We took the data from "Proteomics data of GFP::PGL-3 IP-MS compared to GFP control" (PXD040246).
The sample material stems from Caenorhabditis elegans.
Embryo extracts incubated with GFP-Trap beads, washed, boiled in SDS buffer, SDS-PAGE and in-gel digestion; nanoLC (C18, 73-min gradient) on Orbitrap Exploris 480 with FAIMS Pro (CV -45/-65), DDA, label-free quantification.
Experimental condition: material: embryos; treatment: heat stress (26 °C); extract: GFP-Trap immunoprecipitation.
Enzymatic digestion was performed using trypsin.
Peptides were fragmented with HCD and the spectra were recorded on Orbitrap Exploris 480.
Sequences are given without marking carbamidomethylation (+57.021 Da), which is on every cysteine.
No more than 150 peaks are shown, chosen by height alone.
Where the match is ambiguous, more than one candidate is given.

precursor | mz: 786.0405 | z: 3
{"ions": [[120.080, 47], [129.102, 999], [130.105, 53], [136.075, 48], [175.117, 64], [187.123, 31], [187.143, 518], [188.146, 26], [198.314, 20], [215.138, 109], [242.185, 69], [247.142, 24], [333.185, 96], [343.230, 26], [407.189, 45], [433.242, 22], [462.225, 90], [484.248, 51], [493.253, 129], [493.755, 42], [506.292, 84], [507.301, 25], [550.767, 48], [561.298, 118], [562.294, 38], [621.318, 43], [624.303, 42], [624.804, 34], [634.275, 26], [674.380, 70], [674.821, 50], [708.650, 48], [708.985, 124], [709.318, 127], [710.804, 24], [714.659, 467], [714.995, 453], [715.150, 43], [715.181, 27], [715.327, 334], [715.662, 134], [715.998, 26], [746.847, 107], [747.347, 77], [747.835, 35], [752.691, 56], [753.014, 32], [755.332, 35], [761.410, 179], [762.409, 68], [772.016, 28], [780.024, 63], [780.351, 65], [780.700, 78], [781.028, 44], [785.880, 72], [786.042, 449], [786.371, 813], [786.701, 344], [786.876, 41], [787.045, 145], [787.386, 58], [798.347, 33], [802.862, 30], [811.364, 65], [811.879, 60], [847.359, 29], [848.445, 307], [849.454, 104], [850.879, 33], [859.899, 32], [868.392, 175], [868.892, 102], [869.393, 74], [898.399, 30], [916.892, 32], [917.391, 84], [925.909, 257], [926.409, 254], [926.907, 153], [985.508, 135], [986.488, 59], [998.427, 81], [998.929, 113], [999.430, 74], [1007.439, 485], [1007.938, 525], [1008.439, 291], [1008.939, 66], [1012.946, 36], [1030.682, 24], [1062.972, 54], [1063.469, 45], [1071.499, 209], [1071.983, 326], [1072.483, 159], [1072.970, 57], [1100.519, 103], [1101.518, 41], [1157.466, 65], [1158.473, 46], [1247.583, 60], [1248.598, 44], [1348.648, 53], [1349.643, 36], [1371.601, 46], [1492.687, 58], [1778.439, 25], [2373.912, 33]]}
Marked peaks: 175.117 (y1) | 333.185 (y3) | 462.225 (y4) | 561.298 (y5) | 674.380 (y6) | 761.410 (y7) | 848.445 (y8) | 985.508 (y9) | 493.253 (y9++) | 1100.519 (y10) | 550.767 (y10++) | 1247.583 (y11) | 624.303 (y11++) | 1348.648 (y12) | 674.821 (y12++) | 1492.687 (y14) | 746.847 (y14++) | 811.364 (y15++) | 868.392 (y16++) | 925.909 (y17++) | 1007.439 (y18++) | 1071.499 (y19++) | 714.659 (y19+++) | 215.138 (b2) | 343.230 (b3) | 506.292 (b4) | 621.318 (b5) | 1371.601 (b12) | 798.347 (b14++) | 898.399 (b16++) | 484.248 (y9-H2O++) | 802.862 (y15-NH3++) | 916.892 (y17-H2O++) | 917.391 (y17-NH3++) | 998.427 (y18-H2O++) | 998.929 (y18-NH3++) | 1062.972 (y19-NH3++) | 187.143 (a2) | 780.024 (p-H2O+++) | 242.185 (internal-LK) | 407.189 (internal-KYD) | 120.080 (imm F) | 136.075 (imm Y) | 188.146 (a2 M+1) | 493.755 (y9++ M+1) | 624.804 (y11++ M+1) | 714.995 (y19+++ M+1) | 715.327 (y19+++ M+2) | 715.662 (y19+++ M+3) | 747.347 (y14++ M+1) | 762.409 (y7 M+1) | 849.454 (y8 M+1) | 868.892 (y16++ M+1) | 869.393 (y16++ M+2) | 926.409 (y17++ M+1) | 926.907 (y17++ M+2) | 999.430 (y18-NH3++ M+1) | 1007.938 (y18++ M+1) | 1008.439 (y18++ M+2) | 1008.939 (y18++ M+3) | 1063.469 (y19-NH3++ M+1) | 1101.518 (y10 M+1) | 1248.598 (y11 M+1) | 1349.643 (y12 M+1)
Rank 1: TLKYDNEGSTFDHSSIVEGTR (0.99)
PTMs: none
Calculated mass: 2355.0979 Da
Error: +0.8 ppm
Share of listed intensity explained: 62%
Bonds covered: 17 of 20
Protein match: Replication protein A C-terminal domain-containing protein (rpa-2, Q95Y97)
Residues: 101-121
Protein's organism: Caenorhabditis elegans
Precursor neutral mass: 2355.100 Da